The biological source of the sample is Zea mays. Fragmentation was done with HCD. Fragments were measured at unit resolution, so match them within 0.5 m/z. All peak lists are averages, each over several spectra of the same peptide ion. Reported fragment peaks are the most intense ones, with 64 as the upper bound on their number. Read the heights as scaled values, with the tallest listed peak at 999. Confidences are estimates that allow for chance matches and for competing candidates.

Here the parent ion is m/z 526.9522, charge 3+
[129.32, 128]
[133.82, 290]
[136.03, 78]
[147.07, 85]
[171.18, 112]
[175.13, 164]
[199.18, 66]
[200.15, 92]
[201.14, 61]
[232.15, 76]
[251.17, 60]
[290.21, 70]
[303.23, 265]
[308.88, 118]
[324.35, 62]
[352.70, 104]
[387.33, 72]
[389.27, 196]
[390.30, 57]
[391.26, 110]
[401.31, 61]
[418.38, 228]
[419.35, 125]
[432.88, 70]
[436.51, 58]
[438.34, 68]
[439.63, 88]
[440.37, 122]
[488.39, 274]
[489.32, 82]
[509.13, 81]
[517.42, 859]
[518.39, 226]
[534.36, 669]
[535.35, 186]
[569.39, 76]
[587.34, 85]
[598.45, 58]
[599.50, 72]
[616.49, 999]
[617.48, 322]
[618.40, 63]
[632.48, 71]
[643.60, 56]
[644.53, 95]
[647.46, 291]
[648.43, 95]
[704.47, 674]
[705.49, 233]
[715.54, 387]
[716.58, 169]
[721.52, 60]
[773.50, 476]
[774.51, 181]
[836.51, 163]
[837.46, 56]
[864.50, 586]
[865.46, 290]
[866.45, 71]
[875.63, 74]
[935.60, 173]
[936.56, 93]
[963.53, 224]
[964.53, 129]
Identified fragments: 136.03: Imm-Y, 147.07: y1, 303.23: y2 or b2-NH3, 308.88: y5(2+), 324.35: b5(2+), 352.70: b6(2+), 391.26: a3, 418.38: y3, 432.88: b7(2+), 438.34: y7(2+), 517.42: y4, 518.39: y4+i, 534.36: b4, 535.35: b4+i, 598.45: y5-H2O, 599.50: y5-NH3, 616.49: y5, 617.48: y5+i, 647.46: b5, 648.43: b5+i, 704.47: b6, 705.49: b6+i, 715.54: y6, 716.58: y6+i, 864.50: b7, 865.46: b7+i, 875.63: y7, 963.53: b8, 964.53: b8+i
Top candidate: RYVDLGC(cam)VVVDRK (prob. 0.99)
Chemical formula: C68H115N21O20S | Calculated monoisotopic mass: 1577.8348 Da | Bonds covered: 8 of 12